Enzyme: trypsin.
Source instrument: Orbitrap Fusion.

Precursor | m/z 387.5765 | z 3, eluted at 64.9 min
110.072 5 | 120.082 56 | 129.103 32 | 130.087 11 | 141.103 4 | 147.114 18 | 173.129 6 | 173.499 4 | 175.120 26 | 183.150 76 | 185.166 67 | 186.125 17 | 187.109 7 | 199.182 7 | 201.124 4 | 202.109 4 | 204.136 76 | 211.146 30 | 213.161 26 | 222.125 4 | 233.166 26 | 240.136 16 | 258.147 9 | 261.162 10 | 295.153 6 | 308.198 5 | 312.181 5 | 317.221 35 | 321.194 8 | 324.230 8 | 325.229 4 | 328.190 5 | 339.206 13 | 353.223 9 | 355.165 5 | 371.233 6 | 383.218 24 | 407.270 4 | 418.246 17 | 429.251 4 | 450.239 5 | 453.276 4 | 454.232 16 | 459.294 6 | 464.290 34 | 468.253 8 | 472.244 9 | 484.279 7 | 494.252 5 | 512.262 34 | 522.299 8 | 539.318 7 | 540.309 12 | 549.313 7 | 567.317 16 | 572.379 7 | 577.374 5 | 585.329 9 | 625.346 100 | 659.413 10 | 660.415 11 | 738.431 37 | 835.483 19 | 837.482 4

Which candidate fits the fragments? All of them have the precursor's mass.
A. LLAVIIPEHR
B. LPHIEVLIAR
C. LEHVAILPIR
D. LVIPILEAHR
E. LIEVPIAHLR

Answer: D, LVIPILEAHR.

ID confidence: very strong, 99%
Matched peaks: 110.072 Imm-H | 175.120 y1 | 185.166 a2 | 213.161 b2 | 295.153 y2-NH3 | 312.181 y2 | 324.230 internal IPI | 383.218 y3 | 418.246 y7++ | 453.276 internal PILE | 494.252 y4-H2O | 512.262 y4 | 625.346 y5 | 738.431 y6 | 835.483 y7